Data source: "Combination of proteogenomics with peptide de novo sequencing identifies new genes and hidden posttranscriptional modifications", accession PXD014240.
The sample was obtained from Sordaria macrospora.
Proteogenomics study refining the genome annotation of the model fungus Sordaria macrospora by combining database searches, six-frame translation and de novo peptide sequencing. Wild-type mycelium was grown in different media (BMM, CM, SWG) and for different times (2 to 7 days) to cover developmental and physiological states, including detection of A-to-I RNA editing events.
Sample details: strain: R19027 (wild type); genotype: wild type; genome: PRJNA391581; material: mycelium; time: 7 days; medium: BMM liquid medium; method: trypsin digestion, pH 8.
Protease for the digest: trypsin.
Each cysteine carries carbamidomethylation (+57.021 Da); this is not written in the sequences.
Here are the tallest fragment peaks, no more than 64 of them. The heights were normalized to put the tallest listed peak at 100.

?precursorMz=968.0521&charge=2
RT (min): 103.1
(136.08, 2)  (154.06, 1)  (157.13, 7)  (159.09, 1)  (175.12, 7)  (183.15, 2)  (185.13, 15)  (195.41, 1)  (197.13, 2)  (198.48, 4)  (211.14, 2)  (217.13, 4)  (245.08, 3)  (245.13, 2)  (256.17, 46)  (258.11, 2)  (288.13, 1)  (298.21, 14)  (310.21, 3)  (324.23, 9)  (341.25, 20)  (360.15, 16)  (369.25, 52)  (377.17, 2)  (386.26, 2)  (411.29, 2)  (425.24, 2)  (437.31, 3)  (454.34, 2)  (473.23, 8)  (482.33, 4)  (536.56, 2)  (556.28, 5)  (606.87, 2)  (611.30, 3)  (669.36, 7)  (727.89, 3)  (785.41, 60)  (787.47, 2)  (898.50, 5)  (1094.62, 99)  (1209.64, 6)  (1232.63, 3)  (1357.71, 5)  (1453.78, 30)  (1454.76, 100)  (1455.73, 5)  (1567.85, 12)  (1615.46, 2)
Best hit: ALAILPFDPVLPPTISDR
Probability: 99%
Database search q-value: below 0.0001 | From protein: Calpain catalytic domain-containing protein (SMACR_06666, A0A8S8ZWA1) | Protein's organism: Sordaria macrospora | Order taken from the database: A1-L2, P6-F7, P9-V10, P12-I15, S16-D17
Ions assigned: {"y1": 175.12, "y3": 377.17, "y7": 785.41, "y8": 898.50, "y10": 1094.62, "y11": 1209.64, "y13": 1453.78, "b2": 185.13, "b3": 256.17, "b4": 369.25, "b5": 482.33, "y3-17": 360.15, "y4-17": 473.23, "a2": 157.13, "a4": 341.25, "a5": 454.34, "int. LP-28": 183.15, "int. PV": 197.13, "int. LP": 211.14, "int. PF-28": 217.13, "int. PF": 245.13, "int. LAI": 298.21, "int. PVL": 310.21, "int. ILP": 324.23, "int. DPVL": 425.24, "int. PFDPV": 556.28, "int. PPTISD": 611.30, "int. PFDPVL": 669.36}